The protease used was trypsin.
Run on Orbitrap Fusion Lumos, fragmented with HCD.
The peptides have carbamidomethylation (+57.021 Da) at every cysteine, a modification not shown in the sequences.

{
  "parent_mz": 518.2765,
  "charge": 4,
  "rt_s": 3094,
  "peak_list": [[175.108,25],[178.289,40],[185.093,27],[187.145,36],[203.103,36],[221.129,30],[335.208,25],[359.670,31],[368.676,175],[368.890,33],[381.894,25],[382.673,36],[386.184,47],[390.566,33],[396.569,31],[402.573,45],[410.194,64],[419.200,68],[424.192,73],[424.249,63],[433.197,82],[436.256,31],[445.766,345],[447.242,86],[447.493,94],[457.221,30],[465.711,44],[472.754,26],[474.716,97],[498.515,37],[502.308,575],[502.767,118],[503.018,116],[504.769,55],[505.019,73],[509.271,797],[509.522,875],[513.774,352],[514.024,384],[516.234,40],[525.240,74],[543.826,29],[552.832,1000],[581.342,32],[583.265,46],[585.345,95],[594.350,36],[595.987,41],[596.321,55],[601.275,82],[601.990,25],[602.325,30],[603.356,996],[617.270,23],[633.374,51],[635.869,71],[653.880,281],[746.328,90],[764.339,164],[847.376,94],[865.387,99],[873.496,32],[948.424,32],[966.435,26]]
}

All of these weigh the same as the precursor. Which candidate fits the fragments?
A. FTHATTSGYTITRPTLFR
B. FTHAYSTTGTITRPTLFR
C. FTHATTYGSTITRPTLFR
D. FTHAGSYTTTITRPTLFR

Select D (FTHAGSYTTTITRPTLFR).

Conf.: 99%
Annotation:
ion	m/z
int(TT-CO)	175.108
int(TT-H2O)	185.093
int(TT)	203.103
a2+	221.129
y8+++	335.208
y9+++	368.890
b7++	382.673
b3+	386.184
y10+++	402.573
b8-H2O++	424.192
b8++	433.197
y11+++	436.256
y7++	445.766
b4+	457.221
b9-H2O++	474.716
y8++	502.308
precursor-H2O++++	513.774
precursor-NH3++++	514.024
b10-H2O++	525.240
y9-H2O++	543.826
y9++	552.832
b6-H2O+	583.265
y10-H2O++	594.350
b6+	601.275
y10++	603.356
y5+	633.374
y11++	653.880
b7-H2O+	746.328
b7+	764.339
b8-H2O+	847.376
b8+	865.387
y7-NH3+	873.496
b9-H2O+	948.424
b9+	966.435